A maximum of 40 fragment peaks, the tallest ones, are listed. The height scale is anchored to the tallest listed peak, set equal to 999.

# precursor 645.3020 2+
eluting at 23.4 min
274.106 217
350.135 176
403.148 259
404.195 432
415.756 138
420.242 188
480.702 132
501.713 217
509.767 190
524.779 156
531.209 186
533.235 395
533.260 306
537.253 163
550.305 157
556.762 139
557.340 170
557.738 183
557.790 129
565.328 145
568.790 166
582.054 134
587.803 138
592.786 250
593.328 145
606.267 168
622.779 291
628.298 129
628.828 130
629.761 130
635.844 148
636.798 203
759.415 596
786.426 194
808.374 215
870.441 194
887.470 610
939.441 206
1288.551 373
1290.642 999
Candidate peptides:
  (+57.02)-SEEQLLEGGDR, more likely than not, 70%
  SE(+57.02)EQLLEGGDR, less likely, 5%
Measured neutral mass: 1288.589 Da
Identified fragments, taking the likeliest candidate:
274.106 217 [b2]
350.135 176 [none]
403.148 259 [b3]
404.195 432 [y4]
415.756 138 [none]
420.242 188 [none]
480.702 132 [none]
501.713 217 [none]
509.767 190 [none]
524.779 156 [none]
531.209 186 [b4]
533.235 395 [y5]
533.260 306 [none]
537.253 163 [none]
550.305 157 [none]
556.762 139 [none]
557.340 170 [none]
557.738 183 [none]
557.790 129 [none]
565.328 145 [none]
568.790 166 [none]
582.054 134 [none]
587.803 138 [none]
592.786 250 [none]
593.328 145 [none]
606.267 168 [none]
622.779 291 [none]
628.298 129 [none]
628.828 130 [none]
629.761 130 [none]
635.844 148 [none]
636.798 203 [parent-NH3^2+]
759.415 596 [y7]
786.426 194 [none]
808.374 215 [none]
870.441 194 [y8-NH3]
887.470 610 [y8]
939.441 206 [none]
1288.551 373 [none]
1290.642 999 [none]

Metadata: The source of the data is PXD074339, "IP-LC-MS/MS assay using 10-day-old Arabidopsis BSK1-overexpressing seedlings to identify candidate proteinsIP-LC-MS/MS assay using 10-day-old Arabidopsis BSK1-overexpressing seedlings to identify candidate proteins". Organism: Arabidopsis thaliana. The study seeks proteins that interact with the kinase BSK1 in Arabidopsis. The sample: material: seedlings; time: 10 days; extract: anti-GFP immunoprecipitation. The sample was digested using trypsin. The spectra come from timsTOF Pro, and fragmentation was by CID.